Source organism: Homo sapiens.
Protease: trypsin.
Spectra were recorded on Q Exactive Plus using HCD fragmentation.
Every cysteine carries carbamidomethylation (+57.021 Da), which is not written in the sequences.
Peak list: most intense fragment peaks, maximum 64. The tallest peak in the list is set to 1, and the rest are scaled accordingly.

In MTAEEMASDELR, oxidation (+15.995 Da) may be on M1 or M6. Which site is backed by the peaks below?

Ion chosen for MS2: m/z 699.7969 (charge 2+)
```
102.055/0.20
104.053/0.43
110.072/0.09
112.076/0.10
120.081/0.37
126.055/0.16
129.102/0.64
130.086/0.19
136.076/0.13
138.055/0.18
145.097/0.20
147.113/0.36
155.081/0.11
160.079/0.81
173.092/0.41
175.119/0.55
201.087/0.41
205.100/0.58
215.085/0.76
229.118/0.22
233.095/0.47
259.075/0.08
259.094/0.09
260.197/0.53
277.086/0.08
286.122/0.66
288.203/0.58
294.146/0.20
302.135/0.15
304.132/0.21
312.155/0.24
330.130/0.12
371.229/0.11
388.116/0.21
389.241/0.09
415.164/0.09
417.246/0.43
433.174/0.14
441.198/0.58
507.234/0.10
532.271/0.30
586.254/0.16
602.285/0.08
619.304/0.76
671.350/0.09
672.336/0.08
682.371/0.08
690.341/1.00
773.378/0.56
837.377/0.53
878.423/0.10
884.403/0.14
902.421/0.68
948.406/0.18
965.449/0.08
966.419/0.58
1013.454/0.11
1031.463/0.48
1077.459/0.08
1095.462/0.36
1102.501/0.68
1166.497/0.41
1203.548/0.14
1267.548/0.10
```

M6 is the site: MTAEEM(ox)ASDELR. The ion evidence from b2 at 233.095, y7 at 837.377 and y8 at 966.419 matches a modified M6 and not a modification on M1.

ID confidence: very high
Annotation: y1 at 175.119, y2 at 288.203, y3 at 417.246, y4 at 532.271, y5 at 619.304, y6 at 690.341, y7 at 837.377, y8 at 966.419, y9 at 1095.462, y10 at 1166.497, y11 at 1267.548, b2 at 233.095, b3 at 304.132, b4 at 433.174, y6-H2O at 672.336, y7-CH4SO at 773.378, y8-CH4SO at 902.421, y8-H2O at 948.406, y9-CH4SO at 1031.463, y9-H2O at 1077.459, y10-CH4SO at 1102.501, y11-CH4SO at 1203.548, b2-H2O at 215.085, b3-H2O at 286.122, b4-H2O at 415.164, a2 at 205.100, internal-TA-CO at 145.097, internal-TA-H2O at 155.081, internal-TA at 173.092, internal-AE at 201.087, internal-EM(ox)-H2O at 259.075, internal-EE at 259.094, internal-EM(ox) at 277.086, internal-TAE at 302.135, internal-AEE at 330.130, immonium E at 102.055, immonium M at 104.053